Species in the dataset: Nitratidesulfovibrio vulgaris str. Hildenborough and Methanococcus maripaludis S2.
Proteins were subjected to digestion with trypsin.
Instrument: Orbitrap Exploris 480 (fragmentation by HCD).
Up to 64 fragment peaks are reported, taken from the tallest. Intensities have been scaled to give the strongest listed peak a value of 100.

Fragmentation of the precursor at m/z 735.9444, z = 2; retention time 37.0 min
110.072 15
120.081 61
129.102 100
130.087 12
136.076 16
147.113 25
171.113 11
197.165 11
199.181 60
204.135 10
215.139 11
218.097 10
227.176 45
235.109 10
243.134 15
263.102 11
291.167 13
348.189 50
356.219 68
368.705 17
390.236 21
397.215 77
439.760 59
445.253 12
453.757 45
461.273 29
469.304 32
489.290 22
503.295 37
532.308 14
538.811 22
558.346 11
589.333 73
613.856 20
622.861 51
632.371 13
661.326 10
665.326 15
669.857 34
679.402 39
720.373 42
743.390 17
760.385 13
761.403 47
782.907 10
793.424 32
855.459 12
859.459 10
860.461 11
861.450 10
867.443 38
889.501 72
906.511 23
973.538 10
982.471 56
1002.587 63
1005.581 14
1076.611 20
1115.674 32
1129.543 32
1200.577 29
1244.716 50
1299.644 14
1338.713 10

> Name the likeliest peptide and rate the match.
IIEIIKEIESGVK - 99%

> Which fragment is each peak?
129.10	y1-H2O
130.09	y1-NH3
147.11	y1
199.18	a2
227.18	b2
356.22	b3
390.24	y4
445.25	y8++
469.30	b4
613.86	y11-H2O++
622.86	y11++
679.40	y12++
743.39	y7-H2O
761.40	y7
889.50	y8
1002.59	y9
1115.67	y10
1244.72	y11
Apparently also in the isolation window: KILEDHGIVAFDFMGAIGSGK [z=3] - y2 204.14, y3 291.17, y4 348.19, y5 461.27, y6 532.31, y7 589.33, y8 720.37, b7 793.42, y9 867.44, b8 906.51, y10 982.47, b9 1005.58, b10 1076.61, y11 1129.54, y12 1200.58, y13 1299.64, b12 1338.71